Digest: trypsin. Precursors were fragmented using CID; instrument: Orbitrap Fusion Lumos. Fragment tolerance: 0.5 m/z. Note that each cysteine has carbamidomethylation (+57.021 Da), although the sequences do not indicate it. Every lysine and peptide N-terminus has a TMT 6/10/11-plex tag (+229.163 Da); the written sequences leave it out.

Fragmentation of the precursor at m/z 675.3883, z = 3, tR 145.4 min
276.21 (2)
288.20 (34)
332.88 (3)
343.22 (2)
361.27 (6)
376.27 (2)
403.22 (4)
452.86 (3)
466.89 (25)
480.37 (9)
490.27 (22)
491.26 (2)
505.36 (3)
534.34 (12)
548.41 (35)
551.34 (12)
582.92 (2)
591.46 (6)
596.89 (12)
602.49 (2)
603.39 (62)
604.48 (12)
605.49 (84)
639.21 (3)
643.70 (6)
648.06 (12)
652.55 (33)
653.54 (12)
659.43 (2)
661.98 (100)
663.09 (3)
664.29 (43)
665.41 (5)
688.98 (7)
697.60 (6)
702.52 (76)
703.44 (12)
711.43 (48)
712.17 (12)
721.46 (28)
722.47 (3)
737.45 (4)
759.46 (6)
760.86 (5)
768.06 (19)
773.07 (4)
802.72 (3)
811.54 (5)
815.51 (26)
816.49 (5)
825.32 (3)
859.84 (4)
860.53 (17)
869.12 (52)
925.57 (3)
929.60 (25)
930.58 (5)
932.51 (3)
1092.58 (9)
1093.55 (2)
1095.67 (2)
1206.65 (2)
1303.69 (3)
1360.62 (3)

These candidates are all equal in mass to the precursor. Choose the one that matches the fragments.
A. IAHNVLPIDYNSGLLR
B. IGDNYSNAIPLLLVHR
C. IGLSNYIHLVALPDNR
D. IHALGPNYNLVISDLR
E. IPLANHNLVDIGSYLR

Which one? D, IHALGPNYNLVISDLR.

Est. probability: 99%
Labelled peaks: b(3) 2+ 276.21, y(2) 288.20, b(4) 2+ 332.88, b(1) 343.22, b(5) 2+ 361.27, y(3) 403.22, b(7) 2+ 466.89, b(2) 480.37, y(4) 490.27, y(4) iso1 491.26, b(3)-NH3 534.34, b(8) 2+ 548.41, b(3) 551.34, y(5) 603.39, y(5) iso1 604.48, b(9) 2+ 605.49, y(11) 2+ 652.55, b(10) 2+ 661.98, y(6) 702.52, b(11) 2+ 711.43, b(5) 721.46, b(5) iso1 722.47, y(13) 2+ 737.45, b(12) 2+ 768.06, y(14) 2+ 773.07, b(13) 2+ 811.54, y(7) 815.51, y(7) iso1 816.49, b(14) 2+ 869.12, b(15) 2+ 925.57, y(8) 929.60, y(8) iso1 930.58, b(7) 932.51, y(9) 1092.58, y(9) iso1 1093.55, b(8) 1095.67, y(10) 1206.65, y(11) 1303.69, y(12) 1360.62